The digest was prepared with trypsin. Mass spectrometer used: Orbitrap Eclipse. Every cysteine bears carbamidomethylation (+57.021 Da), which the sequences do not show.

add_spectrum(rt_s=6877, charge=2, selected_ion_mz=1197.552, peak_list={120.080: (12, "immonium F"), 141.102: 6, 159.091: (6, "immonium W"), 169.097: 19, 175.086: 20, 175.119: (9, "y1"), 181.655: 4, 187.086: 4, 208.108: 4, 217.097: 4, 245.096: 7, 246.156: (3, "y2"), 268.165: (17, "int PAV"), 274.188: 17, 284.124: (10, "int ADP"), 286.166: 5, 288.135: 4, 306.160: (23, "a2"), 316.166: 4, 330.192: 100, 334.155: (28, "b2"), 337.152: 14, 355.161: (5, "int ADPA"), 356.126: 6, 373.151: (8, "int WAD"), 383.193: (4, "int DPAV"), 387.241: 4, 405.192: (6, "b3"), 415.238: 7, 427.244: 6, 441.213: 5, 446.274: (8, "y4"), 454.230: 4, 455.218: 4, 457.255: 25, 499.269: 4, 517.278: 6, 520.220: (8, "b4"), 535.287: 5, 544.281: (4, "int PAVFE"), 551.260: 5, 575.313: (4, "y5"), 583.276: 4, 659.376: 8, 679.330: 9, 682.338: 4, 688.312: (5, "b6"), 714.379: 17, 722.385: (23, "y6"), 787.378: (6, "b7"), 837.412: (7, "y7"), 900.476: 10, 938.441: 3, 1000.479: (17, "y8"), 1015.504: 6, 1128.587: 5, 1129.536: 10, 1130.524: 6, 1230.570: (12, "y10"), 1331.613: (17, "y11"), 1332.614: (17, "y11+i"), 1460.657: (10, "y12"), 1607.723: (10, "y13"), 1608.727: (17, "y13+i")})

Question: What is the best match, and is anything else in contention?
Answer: FWADPAVFETTEYDFETVAR
Confidence: near certain, 99%
Probable second peptide in the scan: QPQSQPM[Oxidation]PVEEQVVSIFLGTGGHLDSVPVEDVR (3+), giving y2 274.188, b4 441.213, y6 714.379, y8 900.476, y9 1015.504, y10 1128.587